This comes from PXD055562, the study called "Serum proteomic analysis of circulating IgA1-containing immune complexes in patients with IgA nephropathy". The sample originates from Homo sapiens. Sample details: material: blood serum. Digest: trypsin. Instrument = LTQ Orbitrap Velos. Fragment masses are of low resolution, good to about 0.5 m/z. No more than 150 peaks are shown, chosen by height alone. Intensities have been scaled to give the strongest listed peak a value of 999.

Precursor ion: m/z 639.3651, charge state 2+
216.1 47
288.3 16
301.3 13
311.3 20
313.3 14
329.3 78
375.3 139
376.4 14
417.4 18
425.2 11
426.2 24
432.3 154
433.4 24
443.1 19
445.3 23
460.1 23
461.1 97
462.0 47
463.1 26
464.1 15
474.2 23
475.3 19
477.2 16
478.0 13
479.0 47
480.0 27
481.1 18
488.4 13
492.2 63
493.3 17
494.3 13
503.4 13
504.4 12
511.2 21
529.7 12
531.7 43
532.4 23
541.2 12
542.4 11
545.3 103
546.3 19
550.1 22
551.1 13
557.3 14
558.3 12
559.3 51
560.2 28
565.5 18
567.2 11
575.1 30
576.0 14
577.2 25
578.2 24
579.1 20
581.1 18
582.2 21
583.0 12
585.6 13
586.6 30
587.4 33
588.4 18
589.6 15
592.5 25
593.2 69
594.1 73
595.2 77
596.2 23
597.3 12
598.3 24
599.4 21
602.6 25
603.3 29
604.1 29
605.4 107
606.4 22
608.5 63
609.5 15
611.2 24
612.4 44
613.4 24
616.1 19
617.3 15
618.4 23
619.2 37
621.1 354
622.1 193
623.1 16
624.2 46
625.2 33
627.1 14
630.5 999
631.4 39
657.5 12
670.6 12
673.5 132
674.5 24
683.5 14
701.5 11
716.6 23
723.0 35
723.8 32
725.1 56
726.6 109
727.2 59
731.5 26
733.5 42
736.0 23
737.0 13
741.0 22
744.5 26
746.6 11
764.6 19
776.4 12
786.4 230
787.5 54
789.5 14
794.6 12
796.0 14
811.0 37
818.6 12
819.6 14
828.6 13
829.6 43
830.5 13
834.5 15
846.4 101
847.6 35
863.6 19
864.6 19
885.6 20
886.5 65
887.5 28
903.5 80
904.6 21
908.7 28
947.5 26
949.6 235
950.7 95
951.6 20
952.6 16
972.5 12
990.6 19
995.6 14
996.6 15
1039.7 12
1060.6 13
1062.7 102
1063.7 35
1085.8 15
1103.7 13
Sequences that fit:
1) NLTYLQLKER 0.80
2) NTLYLQLKER 0.20
Two adjacent residues could be the other way round.
Neutral mass: 1276.716 Da
Explained peaks under the best match: {"630.5": "parent-H2O++", "949.6": "y7", "786.4": "y6", "432.3": "y3", "673.5": "y5", "605.4": "b5", "545.3": "y4", "846.4": "b7", "950.7": "y7 13C", "329.3": "b3", "492.2": "b4", "787.5": "y6 13C", "829.6": "b7-NH3", "733.5": "b6", "847.6": "b7 13C", "587.4": "b5-H2O", "433.4": "y3 13C", "674.5": "y5 13C", "474.2": "b4-H2O", "606.4": "b5 13C", "546.3": "y4 13C", "493.3": "b4 13C", "830.5": "b7-NH3 13C"}